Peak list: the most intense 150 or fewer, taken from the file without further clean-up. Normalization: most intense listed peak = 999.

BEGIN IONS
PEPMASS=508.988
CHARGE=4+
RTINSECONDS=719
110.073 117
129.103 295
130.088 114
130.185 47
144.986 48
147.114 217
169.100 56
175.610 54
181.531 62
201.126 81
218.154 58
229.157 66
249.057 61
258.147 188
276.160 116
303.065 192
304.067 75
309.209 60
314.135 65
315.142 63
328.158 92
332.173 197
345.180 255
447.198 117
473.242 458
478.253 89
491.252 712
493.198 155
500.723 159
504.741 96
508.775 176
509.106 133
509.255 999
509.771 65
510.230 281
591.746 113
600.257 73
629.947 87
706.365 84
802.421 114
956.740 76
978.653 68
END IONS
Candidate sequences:
* KETEEHSENDKDLTTEK - fairly high, 90%
Calculated monoisotopic mass: 2031.9233 Da; Matched intensity: 26%; Backbone bonds with an ion: 5 of 16; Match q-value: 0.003; From protein: A-kinase anchor protein 200 (Akap200, Q9VLL3); Taxon: Drosophila melanogaster; Measured neutral mass: 2031.923 Da; Stretches of unproven order: K1-E2, T3-K11, D12-L13
Ion assignments:
  110.07 immonium H
  129.10 y1-18
  130.09 y1-17
  147.11 y1
  258.15 b2
  276.16 y2
  345.18 y6-17^2
  478.25 y4
  504.74 prec-17^4
  591.75 b10-17^2
  600.26 b5-17
  706.37 y6

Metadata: Sample species: Drosophila melanogaster. Sample conditions: strain: Schneider 2 (S2) cells; material: cultured cells; medium: Sf-900II serum-free medium. The protease here was trypsin.